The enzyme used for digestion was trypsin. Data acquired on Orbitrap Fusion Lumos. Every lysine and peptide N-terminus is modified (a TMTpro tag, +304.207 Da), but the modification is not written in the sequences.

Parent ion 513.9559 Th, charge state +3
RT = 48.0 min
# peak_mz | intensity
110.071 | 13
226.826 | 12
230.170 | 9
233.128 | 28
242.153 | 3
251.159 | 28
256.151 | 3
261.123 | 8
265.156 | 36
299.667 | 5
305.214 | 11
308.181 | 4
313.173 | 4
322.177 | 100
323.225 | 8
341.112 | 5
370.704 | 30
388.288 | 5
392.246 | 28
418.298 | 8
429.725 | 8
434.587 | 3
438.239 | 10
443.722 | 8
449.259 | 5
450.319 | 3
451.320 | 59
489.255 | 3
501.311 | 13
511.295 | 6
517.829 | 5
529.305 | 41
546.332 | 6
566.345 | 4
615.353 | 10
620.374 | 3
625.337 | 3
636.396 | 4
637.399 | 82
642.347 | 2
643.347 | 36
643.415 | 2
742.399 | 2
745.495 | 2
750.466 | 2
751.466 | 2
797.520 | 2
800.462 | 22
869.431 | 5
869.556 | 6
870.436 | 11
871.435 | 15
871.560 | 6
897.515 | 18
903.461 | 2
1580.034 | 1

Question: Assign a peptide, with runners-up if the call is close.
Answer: SHNPYWK (99%)

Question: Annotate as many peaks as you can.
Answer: {"451.320": "y1", "637.399": "y2", "800.462": "y3", "897.515": "y4", "449.259": "y4^2", "392.246": "b1", "529.305": "b2", "265.156": "b2^2", "643.347": "b3", "322.177": "b3^2", "370.704": "b4^2", "903.461": "b5", "620.374": "y2-NH3", "511.295": "b2-H2O", "256.151": "b2-H2O^2", "625.337": "b3-H2O", "313.173": "b3-H2O^2", "443.722": "b5-NH3^2", "501.311": "a2", "615.353": "a3", "233.128": "internal-PY-CO", "261.123": "internal-PY", "110.071": "imm(H)", "305.214": "tag ion"}

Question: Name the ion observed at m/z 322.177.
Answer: Ion: b3^2. m/z: 322.177. Corresponds to the first 3 residues (SHN), charge 2+.

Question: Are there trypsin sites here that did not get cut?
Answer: No missed sites.

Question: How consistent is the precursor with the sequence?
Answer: Using the theoretical m/z of 513.9570, one obtains an error of -2.1 ppm.